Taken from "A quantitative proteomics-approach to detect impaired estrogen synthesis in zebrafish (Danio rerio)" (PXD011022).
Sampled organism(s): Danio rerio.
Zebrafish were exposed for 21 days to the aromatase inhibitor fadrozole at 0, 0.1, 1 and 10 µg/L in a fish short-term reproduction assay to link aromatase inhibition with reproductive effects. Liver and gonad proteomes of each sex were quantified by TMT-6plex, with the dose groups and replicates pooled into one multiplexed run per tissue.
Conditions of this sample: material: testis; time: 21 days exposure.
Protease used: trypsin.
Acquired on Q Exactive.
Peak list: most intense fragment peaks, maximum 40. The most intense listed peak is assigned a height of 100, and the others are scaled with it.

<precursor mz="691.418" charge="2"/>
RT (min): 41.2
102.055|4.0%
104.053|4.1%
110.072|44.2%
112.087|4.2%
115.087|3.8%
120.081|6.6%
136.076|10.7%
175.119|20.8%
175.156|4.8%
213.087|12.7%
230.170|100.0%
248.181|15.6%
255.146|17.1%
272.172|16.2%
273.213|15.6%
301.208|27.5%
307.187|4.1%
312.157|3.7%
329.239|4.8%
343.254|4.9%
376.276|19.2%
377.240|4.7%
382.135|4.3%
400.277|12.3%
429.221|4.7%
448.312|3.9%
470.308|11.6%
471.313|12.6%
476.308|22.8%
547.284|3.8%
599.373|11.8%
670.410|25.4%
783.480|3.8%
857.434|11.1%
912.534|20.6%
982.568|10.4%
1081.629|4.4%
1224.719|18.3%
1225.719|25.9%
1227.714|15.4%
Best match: [+229.1629]-AVAQALEVVPR (confidence 0.99)
Monoisotopic mass: 1380.8292 Da | Share of listed intensity explained: 55% | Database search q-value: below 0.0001 | Protein: T-complex protein 1 subunit gamma (cct3, Q8JHI7) | Taxon: Danio rerio | Precursor neutral mass: 1380.821 Da
Assignments: y1 (175.119), y2 (272.172), y4 (470.308), y9 (982.568), y10 (1081.629), b1 (301.208), b2 (400.277), b3 (471.313), b4 (599.373), b5 (670.410), b7 (912.534), y2-NH3 (255.146), a1 (273.213), immonium E (102.055), immonium R-NH3 (112.087), intact tag (230.170)